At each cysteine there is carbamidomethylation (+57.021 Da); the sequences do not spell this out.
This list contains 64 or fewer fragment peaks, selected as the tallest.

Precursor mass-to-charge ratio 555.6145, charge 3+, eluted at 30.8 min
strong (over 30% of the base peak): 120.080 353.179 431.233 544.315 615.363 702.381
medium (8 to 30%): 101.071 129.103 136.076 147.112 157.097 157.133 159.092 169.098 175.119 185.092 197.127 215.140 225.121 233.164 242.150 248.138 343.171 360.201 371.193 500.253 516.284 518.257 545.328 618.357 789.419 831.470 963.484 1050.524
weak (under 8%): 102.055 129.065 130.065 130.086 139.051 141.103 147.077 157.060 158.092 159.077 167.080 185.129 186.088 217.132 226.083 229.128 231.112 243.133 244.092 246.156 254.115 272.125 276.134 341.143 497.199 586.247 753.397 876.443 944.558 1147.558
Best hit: ELQFPSSSSSAIANAR (99%)
Calculated monoisotopic mass: 1663.8166 Da
Precursor error: +3.1 ppm
Explained intensity: 72%
Backbone bonds with an ion: 14 of 15
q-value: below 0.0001
Protein: 17.6 kDa class I heat shock protein 1 (HSP17.6A, Q9XIE3)
Protein's organism: Arabidopsis thaliana
Explained peaks: imm. Q = 101.071, a1 = 102.055, imm. F = 120.080, internal PS-CO = 157.097, internal AI-CO = 157.133, y1-NH3 = 158.092, internal SA = 159.077, internal PS-H2O = 167.080, y1 = 175.119, internal PS = 185.092, internal AI = 185.129, internal AN = 186.088, a2 = 215.140, b2-H2O = 225.121, y2-NH3 = 229.128, internal LQ = 242.150, b2 = 243.133, y2 = 246.156, internal QF-CO = 248.138, internal PSS-H2O = 254.115, internal PSS = 272.125, internal QF = 276.134, y3-NH3 = 343.171, b3-H2O = 353.179, y3 = 360.201, b3 = 371.193, y4 = 431.233, b4-H2O = 500.253, b4 = 518.257, y5 = 544.315, y6 = 615.363, y7 = 702.381, y8 = 789.419, y9 = 876.443, y10 = 963.484, y11 = 1050.524, y12 = 1147.558

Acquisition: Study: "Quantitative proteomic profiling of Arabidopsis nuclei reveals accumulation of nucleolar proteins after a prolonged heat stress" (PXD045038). In terms of species, the sample is from Arabidopsis thaliana. Sample conditions: strain: Col-0; material: seedling nuclei; time: 15-day-old seedlings; medium: MS medium with 1% sucrose; extract: nuclear protein extract. The peptides result from digestion with trypsin. The data come from Q Exactive Plus.